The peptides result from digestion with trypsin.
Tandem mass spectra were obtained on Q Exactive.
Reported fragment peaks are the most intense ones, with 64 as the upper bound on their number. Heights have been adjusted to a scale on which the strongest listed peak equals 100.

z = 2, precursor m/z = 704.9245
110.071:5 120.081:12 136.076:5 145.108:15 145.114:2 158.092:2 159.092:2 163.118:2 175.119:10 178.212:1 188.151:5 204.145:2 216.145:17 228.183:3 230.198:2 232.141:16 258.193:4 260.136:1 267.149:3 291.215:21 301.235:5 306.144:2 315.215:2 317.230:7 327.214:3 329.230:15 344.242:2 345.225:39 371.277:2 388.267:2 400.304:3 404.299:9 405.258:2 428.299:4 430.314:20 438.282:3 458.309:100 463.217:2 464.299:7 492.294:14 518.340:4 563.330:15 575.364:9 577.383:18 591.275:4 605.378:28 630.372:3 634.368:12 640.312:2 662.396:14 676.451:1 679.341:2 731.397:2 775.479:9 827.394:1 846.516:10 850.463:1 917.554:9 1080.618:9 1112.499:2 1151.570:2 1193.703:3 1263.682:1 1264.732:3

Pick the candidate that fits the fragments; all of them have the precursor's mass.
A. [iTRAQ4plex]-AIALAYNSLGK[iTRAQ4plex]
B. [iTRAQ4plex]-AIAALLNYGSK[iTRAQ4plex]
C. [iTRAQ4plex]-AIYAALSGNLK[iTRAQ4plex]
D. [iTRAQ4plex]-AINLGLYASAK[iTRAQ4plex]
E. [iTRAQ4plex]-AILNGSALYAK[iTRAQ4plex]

Pick C, [iTRAQ4plex]-AIYAALSGNLK[iTRAQ4plex].

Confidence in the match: 0.99
Fragment ions:
- 291.215: y1
- 216.145: b1
- 329.230: b2
- 145.108: intact tag
- 563.330: b4
- 662.396: y5
- 492.294: b3
- 634.368: b5
- 846.516: y7
- 1080.618: y9
- 775.479: y6
- 575.364: y4
- 404.299: y2
- 917.554: y8
- 464.299: a3
- 136.076: imm Y
- 301.235: a2
- 188.151: a1
- 518.340: y3
- 1193.703: y10
- 306.144: YAA internal